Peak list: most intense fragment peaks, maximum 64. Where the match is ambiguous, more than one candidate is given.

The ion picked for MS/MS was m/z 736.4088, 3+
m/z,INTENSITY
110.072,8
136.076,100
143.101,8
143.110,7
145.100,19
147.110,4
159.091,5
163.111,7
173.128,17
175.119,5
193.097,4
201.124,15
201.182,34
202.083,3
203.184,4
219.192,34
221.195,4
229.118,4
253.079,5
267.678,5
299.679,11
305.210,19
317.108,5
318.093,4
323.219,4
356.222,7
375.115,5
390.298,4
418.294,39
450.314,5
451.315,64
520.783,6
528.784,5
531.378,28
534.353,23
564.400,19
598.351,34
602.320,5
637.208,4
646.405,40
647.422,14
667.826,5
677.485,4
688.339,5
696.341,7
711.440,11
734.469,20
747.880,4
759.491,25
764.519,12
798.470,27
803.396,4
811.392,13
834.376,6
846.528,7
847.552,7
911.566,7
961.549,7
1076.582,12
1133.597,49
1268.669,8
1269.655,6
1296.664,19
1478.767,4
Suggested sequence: (itraq8)-LIDISDDGYLSLM(ox)K(itraq8)
Estimated confidence: very strong
Modifications: an iTRAQ 8-plex tag on the N-terminus, oxidation on M13 and an iTRAQ 8-plex tag on K14
Share of listed intensity explained: 69%
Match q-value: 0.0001
Source protein: Eukaryotic translation initiation factor 5A (C7M84_016357, M9WSX9)
Residues: 93-106
Taxon: Penaeus vannamei
Neutral mass: 2206.205 Da
Cleavage: one end was not made by the enzyme
Order not shown by the fragments: none
Peak assignments: 136.076 imm Y, 173.128 internal IS-CO, 201.124 internal IS, 229.118 internal ID, 267.678 y2-CH4SO^2+, 299.679 y2^2+, 305.210 cleaved tag, 318.093 internal SDD, 356.222 y3^2+, 375.115 internal SDDG, 390.298 a1, 418.294 b1, 451.315 y1, 531.378 b2, 534.353 y2-CH4SO, 598.351 y2, 646.405 b3, 711.440 y3, 734.469 y4-CH4SO, 759.491 b4, 798.470 y4, 846.528 b5, 847.552 y5-CH4SO, 911.566 y5, 961.549 b6, 1076.582 b7, 1133.597 b8, 1268.669 a9, 1296.664 b9, 1478.767 b11-H2O

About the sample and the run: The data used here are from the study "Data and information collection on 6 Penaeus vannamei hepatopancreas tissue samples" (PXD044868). organism=Penaeus vannamei. Recorded for this sample: material: hepatopancreas; treatment: white spot syndrome virus infection; time: 12 h post infection. Enzyme: trypsin. Mass spectrometer used: Q Exactive HF.